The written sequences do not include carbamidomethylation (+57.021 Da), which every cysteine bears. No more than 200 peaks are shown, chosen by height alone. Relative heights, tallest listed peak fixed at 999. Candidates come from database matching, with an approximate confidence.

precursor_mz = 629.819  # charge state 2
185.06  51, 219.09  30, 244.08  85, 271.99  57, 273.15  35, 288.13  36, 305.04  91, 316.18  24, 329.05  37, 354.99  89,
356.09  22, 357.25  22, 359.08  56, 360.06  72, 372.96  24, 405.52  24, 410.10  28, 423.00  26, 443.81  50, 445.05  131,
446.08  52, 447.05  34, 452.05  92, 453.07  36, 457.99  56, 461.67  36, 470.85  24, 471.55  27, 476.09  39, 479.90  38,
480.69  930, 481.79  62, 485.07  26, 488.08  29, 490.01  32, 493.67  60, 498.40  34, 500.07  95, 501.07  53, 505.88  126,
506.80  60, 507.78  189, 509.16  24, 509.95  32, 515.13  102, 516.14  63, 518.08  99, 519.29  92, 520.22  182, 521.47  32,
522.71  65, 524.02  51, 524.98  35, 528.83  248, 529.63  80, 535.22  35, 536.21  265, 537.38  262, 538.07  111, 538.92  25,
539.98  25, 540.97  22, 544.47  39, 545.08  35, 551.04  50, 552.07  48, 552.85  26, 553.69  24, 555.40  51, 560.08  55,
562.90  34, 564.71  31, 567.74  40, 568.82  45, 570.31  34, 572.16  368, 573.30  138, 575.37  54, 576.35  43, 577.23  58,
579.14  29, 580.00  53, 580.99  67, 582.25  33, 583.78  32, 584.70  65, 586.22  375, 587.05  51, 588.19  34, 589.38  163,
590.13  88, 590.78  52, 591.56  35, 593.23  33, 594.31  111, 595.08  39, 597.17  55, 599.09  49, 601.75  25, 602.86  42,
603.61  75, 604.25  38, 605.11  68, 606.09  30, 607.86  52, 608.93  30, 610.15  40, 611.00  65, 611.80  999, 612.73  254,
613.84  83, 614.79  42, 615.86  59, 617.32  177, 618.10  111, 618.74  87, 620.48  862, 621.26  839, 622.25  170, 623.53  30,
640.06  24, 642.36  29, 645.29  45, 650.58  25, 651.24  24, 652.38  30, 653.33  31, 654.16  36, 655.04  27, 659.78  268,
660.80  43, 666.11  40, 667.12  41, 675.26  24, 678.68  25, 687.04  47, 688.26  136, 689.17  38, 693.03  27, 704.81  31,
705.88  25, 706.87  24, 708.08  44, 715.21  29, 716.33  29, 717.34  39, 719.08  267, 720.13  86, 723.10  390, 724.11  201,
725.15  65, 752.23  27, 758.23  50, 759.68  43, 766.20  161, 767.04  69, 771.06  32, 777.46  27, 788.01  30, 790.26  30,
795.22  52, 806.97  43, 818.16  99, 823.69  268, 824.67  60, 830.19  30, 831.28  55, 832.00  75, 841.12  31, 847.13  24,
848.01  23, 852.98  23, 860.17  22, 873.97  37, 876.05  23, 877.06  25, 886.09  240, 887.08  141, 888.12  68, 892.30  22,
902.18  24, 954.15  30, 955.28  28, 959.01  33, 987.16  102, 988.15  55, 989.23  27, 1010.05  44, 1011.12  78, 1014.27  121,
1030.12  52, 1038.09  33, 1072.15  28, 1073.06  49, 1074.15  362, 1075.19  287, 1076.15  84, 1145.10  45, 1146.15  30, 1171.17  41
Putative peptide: IASTYGDVFSAK 99%
Modified residues: none; Elemental formula: C57H87N13O19; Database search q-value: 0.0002; Observed mass: 1257.623 Da; Residues the ladder does not order: I1-A2, S10-K12
Fragment assignments:
244.08	a3
271.99	b3
305.04	y3
354.99	b4-H2O
356.09	b4-H2O 13C
372.96	b4
452.05	y4
453.07	y4 13C
518.08	b5-H2O
536.21	b5
551.04	y5
620.48	p-H2O++
666.11	y6
708.08	b7
723.10	y7
724.11	y7 13C
886.09	y8
887.08	y8 13C
954.15	b9
987.16	y9
988.15	y9 13C
1074.15	y10
1075.19	y10 13C

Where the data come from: Digested with trypsin. The experiment used CID for fragmentation. The fragment scans are low resolution (about ±0.5 m/z).